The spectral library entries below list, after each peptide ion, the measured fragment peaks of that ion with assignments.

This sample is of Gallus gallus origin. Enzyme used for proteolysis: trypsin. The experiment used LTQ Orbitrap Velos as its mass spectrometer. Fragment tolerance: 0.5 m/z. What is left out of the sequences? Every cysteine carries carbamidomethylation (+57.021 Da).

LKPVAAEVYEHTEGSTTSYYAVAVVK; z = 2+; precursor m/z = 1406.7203
[450.39]=28
[495.29]=16
[515.50]=40 [y5]
[521.54]=17
[588.07]=24
[780.46]=16
[859.71]=26
[880.12]=18
[913.77]=16
[953.24]=19
[971.89]=18 [b9]
[985.10]=17
[986.23]=20
[1002.54]=18
[1017.81]=20
[1020.25]=21
[1070.14]=48
[1083.10]=29
[1083.83]=30 [b10-NH3 or y10-NH3]
[1100.03]=24
[1100.82]=38 [y10 or b10]
[1114.13]=24
[1114.99]=34
[1149.93]=28 [b21^2+]
[1152.89]=21 [y21^2+]
[1184.11]=22
[1190.23]=27
[1191.83]=21
[1199.91]=28
[1202.00]=24 [y11]
[1226.81]=25
[1234.68]=38
[1235.42]=100
[1237.92]=66 [b11]
[1239.00]=33 [b11 isotope]
[1256.60]=21
[1257.81]=16
[1268.31]=16
[1276.89]=16
[1278.76]=34
[1284.32]=42 [b24^2+]
[1285.17]=39
[1286.53]=95 [y24^2+]
[1287.52]=16
[1288.80]=19 [y12]
[1334.32]=42
[1339.98]=20
[1346.96]=31
[1353.23]=17
[1362.51]=78
[1468.08]=45 [b13]
[1525.24]=17
[1576.93]=19
[1695.22]=22
[1713.10]=79 [y16]
[1714.07]=86 [y16 isotope]
[1752.43]=27
[1761.38]=31
[1815.45]=16
[1824.13]=33
[1842.03]=57 [y17]
[1843.17]=23 [y17 isotope]
[1901.18]=17 [b18]
[1986.13]=20
How sure: 0.99